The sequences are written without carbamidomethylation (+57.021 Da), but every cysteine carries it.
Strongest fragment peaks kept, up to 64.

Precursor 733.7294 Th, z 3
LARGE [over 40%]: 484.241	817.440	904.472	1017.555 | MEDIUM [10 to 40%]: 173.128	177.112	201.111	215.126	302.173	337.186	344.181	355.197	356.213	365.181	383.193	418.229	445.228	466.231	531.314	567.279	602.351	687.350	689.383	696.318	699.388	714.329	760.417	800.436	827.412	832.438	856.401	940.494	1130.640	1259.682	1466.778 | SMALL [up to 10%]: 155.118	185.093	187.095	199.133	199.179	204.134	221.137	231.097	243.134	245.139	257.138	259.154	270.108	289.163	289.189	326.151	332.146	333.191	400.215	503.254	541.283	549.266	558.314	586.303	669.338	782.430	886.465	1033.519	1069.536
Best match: (-17.03)-QASITTELIEIISGASALEAAK [99%]
PTMs: cyclisation to pyroglutamate on the N-terminus
Formula: C96H163N23O35
Theoretical neutral mass: 2198.1682 Da
Matched intensity: 64%
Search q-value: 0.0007
Peak labels: 231.097 = internal TE, 243.134 = internal EL, 270.108 = b3, 289.189 = y3, 302.173 = internal SIT, 332.146 = internal TTE, 344.181 = internal TEL, 355.197 = a4, 365.181 = b4-H2O, 383.193 = b4, 400.215 = y4-H2O, 418.229 = y4, 445.228 = internal ITTE, 466.231 = b5-H2O, 484.241 = b5, 531.314 = y5, 567.279 = b6-H2O, 602.351 = y6, 689.383 = y7, 696.318 = b7-H2O, 714.329 = b7, 760.417 = y8, 817.440 = y9, 827.412 = b8, 886.465 = y10-H2O, 904.472 = y10, 940.494 = b9, 1017.555 = y11, 1069.536 = b10, 1130.640 = y12, 1259.682 = y13

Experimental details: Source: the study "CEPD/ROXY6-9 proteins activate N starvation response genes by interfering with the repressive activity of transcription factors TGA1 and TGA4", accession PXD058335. Biological source: Arabidopsis thaliana. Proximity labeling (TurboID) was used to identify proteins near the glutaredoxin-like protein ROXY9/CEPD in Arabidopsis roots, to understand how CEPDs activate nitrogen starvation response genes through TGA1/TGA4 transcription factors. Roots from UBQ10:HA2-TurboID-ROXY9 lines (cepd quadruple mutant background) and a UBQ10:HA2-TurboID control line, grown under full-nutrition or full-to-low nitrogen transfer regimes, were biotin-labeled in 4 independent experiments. Conditions of this sample: strain: Col-0; material: root; treatment: biotin 150 µM, 1 h; extract: streptavidin pull-down of biotinylated proteins. enzyme=trypsin. Spectra were acquired on Q Exactive HF. Processing: isotope clusters collapsed and converted to charge 1; other peaks left as measured.